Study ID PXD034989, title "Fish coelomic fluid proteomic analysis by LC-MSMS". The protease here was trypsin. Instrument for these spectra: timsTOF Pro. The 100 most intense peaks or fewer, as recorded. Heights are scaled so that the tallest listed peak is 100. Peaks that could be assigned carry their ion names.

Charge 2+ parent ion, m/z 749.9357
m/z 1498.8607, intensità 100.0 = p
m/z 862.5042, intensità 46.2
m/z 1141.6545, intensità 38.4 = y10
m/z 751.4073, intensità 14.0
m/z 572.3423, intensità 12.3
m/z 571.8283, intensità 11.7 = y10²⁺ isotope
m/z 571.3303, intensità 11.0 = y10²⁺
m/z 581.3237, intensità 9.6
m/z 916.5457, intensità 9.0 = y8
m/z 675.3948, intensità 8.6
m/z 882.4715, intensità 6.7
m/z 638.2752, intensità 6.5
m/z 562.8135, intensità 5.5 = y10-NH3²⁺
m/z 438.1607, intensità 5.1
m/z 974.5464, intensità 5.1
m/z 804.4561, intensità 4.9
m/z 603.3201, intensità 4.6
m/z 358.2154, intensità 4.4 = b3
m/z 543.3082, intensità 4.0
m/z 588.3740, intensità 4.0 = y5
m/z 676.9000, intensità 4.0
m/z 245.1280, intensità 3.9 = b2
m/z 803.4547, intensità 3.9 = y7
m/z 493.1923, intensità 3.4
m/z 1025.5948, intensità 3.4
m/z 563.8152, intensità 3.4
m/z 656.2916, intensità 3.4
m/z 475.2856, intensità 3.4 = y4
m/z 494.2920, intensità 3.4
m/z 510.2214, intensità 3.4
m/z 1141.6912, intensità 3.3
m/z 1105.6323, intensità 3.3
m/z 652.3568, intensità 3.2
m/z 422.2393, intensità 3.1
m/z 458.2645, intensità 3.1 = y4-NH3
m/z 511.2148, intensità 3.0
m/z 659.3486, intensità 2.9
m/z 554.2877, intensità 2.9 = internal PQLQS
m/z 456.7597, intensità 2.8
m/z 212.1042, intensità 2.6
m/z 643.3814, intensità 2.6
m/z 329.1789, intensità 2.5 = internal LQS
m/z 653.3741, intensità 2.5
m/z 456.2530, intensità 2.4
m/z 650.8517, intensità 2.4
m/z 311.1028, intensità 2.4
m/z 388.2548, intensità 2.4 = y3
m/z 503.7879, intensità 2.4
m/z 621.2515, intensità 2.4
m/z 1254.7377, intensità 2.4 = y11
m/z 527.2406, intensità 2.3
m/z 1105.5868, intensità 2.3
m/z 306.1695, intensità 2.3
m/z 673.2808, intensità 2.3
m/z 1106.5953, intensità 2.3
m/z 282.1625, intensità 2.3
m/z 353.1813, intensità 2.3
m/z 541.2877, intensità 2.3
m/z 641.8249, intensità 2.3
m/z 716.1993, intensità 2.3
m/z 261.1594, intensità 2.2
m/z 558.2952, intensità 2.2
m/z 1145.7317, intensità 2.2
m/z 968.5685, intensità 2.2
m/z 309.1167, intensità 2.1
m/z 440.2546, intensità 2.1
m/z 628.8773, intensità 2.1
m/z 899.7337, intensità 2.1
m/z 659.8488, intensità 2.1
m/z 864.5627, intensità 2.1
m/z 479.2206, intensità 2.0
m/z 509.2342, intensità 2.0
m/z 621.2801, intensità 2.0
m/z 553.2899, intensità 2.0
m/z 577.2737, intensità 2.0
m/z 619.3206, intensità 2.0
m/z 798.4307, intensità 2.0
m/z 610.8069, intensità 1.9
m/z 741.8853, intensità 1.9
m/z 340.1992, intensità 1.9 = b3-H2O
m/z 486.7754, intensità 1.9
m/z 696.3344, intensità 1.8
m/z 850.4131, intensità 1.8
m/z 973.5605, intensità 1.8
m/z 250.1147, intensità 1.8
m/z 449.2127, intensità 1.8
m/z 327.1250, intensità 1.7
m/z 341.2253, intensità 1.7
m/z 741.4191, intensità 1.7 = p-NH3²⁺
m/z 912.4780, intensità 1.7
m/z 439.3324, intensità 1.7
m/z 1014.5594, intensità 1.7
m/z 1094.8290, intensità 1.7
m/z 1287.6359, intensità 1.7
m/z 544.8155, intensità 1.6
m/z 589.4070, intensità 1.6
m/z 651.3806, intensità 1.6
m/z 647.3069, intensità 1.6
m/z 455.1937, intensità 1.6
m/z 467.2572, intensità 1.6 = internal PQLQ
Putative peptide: FPIPQLQSLSQLK (prob. 0.99)
Mods: none
Formula: C70H115N17O19
Precursor mass error: +0.9 ppm
Share of listed intensity explained: 43%
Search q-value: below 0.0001